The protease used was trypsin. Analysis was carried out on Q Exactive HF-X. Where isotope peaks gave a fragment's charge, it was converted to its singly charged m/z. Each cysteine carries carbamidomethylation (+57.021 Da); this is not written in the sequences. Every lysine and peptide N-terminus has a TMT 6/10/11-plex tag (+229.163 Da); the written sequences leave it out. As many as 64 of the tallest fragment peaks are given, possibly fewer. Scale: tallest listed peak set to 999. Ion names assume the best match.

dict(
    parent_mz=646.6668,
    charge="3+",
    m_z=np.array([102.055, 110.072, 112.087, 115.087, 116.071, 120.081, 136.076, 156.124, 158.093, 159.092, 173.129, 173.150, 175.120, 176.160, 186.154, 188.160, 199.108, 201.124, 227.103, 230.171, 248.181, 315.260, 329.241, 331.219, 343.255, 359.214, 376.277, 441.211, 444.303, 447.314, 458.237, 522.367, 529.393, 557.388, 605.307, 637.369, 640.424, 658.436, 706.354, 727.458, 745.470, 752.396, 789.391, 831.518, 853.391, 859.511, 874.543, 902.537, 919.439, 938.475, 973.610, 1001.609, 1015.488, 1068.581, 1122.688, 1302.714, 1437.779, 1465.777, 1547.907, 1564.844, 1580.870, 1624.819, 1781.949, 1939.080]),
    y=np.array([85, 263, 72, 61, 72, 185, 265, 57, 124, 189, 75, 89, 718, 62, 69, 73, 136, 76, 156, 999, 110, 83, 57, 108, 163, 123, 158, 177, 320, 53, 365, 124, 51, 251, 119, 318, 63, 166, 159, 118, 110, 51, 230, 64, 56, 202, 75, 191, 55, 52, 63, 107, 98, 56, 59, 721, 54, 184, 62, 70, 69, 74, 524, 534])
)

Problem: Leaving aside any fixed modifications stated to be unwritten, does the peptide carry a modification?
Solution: The answer is yes: oxidation on M9.

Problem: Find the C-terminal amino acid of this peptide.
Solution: R = arginine.

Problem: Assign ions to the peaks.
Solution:
| m/z | ion |
|---|---|
| 102.055 | imm. E |
| 112.087 | imm. R-NH3 |
| 120.081 | imm. F |
| 158.093 | y(1)-NH3+ |
| 175.120 | y(1)+ |
| 230.171 | cleaved tag |
| 315.260 | a(1)+ |
| 343.255 | b(1)+ |
| 441.211 | y(4)-NH3+ |
| 444.303 | b(2)+ |
| 458.237 | y(4)+ |
| 529.393 | a(3)+ |
| 557.388 | b(3)+ |
| 605.307 | y(5)+ |
| 640.424 | b(4)-H2O+ |
| 658.436 | b(4)+ |
| 706.354 | y(6)+ |
| 727.458 | b(5)-H2O+ |
| 745.470 | b(5)+ |
| 789.391 | y(7)-CH4SO+ |
| 831.518 | a(6)+ |
| 853.391 | y(7)+ |
| 859.511 | b(6)+ |
| 1015.488 | y(9)-CH4SO+ |
| 1068.581 | b(8)-NH3+ |

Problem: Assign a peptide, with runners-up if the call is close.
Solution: LTITSNPEM[Oxidation]TFPGER
ID confidence: near certain, 99%

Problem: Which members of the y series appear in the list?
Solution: y1, y4, y5, y6 and y7.

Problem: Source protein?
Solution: Protein unc-45 homolog A (UNC45A, Q9H3U1), residues 715 to 729.

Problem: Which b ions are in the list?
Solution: b1, b2, b3, b4, b5 and b6.